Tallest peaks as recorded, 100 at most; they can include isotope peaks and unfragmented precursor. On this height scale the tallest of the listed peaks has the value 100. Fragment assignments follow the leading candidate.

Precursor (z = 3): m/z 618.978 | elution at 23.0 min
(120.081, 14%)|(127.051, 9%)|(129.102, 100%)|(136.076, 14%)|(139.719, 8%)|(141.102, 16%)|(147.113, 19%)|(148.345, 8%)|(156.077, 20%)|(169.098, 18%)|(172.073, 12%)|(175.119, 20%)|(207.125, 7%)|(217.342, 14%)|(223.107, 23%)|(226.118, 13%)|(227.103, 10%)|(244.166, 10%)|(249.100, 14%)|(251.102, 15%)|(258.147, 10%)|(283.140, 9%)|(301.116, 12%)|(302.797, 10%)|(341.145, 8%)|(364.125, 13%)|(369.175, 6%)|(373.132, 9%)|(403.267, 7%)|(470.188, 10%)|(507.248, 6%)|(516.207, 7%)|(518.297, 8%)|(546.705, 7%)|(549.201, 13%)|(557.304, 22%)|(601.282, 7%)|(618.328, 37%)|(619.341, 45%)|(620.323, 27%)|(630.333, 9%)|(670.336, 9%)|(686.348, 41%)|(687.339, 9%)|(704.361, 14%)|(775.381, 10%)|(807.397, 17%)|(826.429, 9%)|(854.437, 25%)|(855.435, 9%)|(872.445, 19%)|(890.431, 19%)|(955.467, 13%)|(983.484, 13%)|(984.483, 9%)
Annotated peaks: 129.102 = y1-H2O; 147.113 = y1; 258.147 = y2-NH3; 369.175 = internal-AEPA; 403.267 = y3; 470.188 = internal-PAADD; 518.297 = y4; 557.304 = b5; 686.348 = b6; 687.339 = y6-NH3; 704.361 = y6; 854.437 = b8; 855.435 = b8 isotope; 872.445 = y8; 983.484 = b9; 984.483 = b9 isotope
Top candidate: LARTDEPAEPAADDKQK - 0.99
PTMs: none
Elemental formula: C77H127N23O30
Theoretical neutral mass: 1853.9119 Da
Neutral mass: 1853.912 Da
Order not shown by the fragments: L1-D5, P7-A8, P10-A11, A12-D13, K15-Q16

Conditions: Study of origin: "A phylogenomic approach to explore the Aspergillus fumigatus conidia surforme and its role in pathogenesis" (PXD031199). Recorded for this sample: material: conidial surface peptides (trypsin shaving); medium: potato dextrose agar. Protease: trypsin. The mass spectrometer was Q Exactive HF.